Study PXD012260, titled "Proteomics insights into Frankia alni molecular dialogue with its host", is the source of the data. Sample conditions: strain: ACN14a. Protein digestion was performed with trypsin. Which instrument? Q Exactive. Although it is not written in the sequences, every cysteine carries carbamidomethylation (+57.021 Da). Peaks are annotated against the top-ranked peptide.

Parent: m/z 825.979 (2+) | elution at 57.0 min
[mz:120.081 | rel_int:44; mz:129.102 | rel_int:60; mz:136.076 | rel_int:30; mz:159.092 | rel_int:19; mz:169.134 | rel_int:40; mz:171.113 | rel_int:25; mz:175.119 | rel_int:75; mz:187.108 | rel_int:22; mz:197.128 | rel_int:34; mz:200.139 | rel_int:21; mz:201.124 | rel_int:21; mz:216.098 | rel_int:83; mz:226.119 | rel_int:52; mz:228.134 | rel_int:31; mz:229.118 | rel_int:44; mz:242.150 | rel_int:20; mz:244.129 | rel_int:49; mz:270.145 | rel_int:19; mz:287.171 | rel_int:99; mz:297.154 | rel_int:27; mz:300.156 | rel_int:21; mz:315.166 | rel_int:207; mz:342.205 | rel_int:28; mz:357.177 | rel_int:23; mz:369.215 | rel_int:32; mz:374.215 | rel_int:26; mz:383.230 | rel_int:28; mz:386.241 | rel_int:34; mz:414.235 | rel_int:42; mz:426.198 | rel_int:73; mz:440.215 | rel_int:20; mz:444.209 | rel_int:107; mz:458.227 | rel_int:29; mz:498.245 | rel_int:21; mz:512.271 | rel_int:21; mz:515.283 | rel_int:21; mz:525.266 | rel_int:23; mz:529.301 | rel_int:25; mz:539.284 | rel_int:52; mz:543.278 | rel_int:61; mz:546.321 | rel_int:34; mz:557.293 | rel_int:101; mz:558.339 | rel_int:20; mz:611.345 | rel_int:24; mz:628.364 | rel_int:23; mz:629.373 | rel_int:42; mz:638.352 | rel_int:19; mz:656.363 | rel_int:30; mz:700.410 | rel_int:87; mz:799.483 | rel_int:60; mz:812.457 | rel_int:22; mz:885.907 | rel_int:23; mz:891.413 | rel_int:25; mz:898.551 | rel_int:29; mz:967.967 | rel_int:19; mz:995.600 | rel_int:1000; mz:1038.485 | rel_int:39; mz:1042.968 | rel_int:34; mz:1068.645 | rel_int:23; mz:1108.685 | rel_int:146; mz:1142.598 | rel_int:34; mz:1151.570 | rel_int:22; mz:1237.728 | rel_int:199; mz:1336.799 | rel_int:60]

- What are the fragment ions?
  175.119 = y1+, 374.215 = y3+, 558.339 = y5+, 629.373 = y6+, 700.410 = y7+, 799.483 = y8+, 898.551 = y9+, 995.600 = y10+, 1108.685 = y11+, 1237.728 = y12+, 1336.799 = y13+, 187.108 = b2+, 244.129 = b3+, 315.166 = b4+, 414.235 = b5+, 543.278 = b6+, 656.363 = b7+, 226.119 = b3-H2O+, 297.154 = b4-H2O+, 525.266 = b6-H2O+, 638.352 = b7-H2O+, 287.171 = a4+, 386.241 = a5+, 515.283 = a6+, 628.364 = a7+, 169.134 = int. PV-CO, 171.113 = int. AV, 197.128 = int. PV, 201.124 = int. VE-CO, 216.098 = int. SGA, 228.134 = int. GAV, 229.118 = int. VE, 242.150 = int. VAA, 300.156 = int. AVE, 342.205 = int. VEL, 357.177 = int. GAVE

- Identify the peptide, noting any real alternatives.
  VSGAVELPVVAAALAQR
P(correct): 99%

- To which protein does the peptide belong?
  6,7-dimethyl-8-ribityllumazine synthase (ribE, Q0RF95), residues 47 to 63.

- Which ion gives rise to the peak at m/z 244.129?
  For m/z 244.129, the assignment is b3+: the first 3 residues (VSG), charge 1+.